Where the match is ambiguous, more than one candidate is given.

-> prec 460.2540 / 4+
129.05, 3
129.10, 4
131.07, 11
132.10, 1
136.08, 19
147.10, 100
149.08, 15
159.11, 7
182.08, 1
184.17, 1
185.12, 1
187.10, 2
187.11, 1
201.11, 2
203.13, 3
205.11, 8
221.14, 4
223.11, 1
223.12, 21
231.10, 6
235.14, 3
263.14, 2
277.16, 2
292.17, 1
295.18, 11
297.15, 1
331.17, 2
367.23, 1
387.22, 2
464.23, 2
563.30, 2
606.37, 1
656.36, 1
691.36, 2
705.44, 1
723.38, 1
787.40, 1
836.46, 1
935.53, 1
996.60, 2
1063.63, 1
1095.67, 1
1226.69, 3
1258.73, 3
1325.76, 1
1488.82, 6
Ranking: {"YSVYVYKVLKQVHPD": "90%"}
Modified residues: none; Molecular formula: C88H132N20O23; Theoretical neutral mass: 1836.9774 Da; Mass error: +5.1 ppm; Intensity explained: 16%; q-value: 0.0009; Observed mass: 1836.987 Da
Interpreted peaks:
129.05, 3 = ?
129.10, 4 = ?
131.07, 11 = ?
132.10, 1 = ?
136.08, 19 = Y immonium
147.10, 100 = ?
149.08, 15 = ?
159.11, 7 = ?
182.08, 1 = ?
184.17, 1 = ?
185.12, 1 = ?
187.10, 2 = ?
187.11, 1 = ?
201.11, 2 = ?
203.13, 3 = ?
205.11, 8 = ?
221.14, 4 = ?
223.11, 1 = a2
223.12, 21 = ?
231.10, 6 = y2
235.14, 3 = ?
263.14, 2 = ?
277.16, 2 = ?
292.17, 1 = ?
295.18, 11 = ?
297.15, 1 = ?
331.17, 2 = ?
367.23, 1 = ?
387.22, 2 = ?
464.23, 2 = ?
563.30, 2 = ?
606.37, 1 = ?
656.36, 1 = ?
691.36, 2 = ?
705.44, 1 = ?
723.38, 1 = y6
787.40, 1 = ?
836.46, 1 = y7
935.53, 1 = y8
996.60, 2 = ?
1063.63, 1 = y9
1095.67, 1 = ?
1226.69, 3 = y10
1258.73, 3 = ?
1325.76, 1 = y11
1488.82, 6 = y12

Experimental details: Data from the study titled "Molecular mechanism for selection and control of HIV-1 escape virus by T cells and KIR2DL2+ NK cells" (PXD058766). The study covers Homo sapiens and Human immunodeficiency virus 1. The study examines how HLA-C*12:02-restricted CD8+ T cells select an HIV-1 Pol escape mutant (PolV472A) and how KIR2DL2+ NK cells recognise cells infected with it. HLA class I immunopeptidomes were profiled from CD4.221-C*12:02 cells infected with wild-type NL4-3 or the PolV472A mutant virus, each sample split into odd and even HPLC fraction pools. Sample conditions: strain: CD4.221-C*12:02; material: B lymphoblastoid cells; treatment: HIV-1 NL4-3 PolV472A infection; genotype: virus Pol V472A mutant; time: 3 days post infection; extract: HLA class I peptides (W6/32 immunoprecipitation); fraction: even fraction pool. No protease was used to prepare these peptides. Acquisition was done on Q Exactive HF.